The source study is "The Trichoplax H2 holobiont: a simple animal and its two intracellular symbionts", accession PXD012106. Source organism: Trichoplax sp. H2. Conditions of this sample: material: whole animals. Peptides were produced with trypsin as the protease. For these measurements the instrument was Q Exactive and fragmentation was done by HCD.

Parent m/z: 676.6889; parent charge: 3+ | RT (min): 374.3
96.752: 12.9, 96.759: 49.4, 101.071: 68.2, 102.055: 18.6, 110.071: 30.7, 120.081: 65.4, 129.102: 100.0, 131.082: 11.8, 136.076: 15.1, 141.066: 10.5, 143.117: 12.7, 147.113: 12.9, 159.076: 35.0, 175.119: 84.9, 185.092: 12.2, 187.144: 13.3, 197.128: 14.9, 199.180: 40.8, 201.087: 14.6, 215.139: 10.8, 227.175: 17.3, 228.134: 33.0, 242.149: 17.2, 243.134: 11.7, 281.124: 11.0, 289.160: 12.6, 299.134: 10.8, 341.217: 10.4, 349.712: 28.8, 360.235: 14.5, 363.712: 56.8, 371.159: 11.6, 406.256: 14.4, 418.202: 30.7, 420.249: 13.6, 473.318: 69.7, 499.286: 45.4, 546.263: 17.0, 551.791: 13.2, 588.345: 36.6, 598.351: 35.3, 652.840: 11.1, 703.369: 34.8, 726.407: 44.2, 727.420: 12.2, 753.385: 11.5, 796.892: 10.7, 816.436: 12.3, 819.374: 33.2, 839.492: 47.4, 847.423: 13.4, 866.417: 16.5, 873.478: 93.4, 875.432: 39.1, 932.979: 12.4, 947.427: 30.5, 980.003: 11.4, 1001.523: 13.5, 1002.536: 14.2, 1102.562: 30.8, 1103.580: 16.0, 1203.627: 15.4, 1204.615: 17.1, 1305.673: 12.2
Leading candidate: QKVAGILEEIQC[+57.0215]LQENR
Chance of being right: 0.90
Modified residues: carbamidomethylation on C12 | Mass error: -1.0 ppm | Intensity explained: 29% | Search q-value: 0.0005 | From protein: Dolichyl-diphosphooligosaccharide--protein glycosyltransferase subunit 1 (TRIADDRAFT_56383, B3RXZ4) | Precursor neutral mass: 2027.045 Da
Peak annotations: 175.119 = y1; 289.160 = y2; 418.202 = y3; 546.263 = y4; 819.374 = y6; 947.427 = y7; 839.492 = b8; 420.249 = b8²⁺; 201.087 = y3-NH3²⁺; 120.081 = b2-H2O²⁺; 101.071 = a1; 228.134 = internal-VAG; 242.149 = internal-AGI; 341.217 = internal-VAGI; 102.055 = imm. E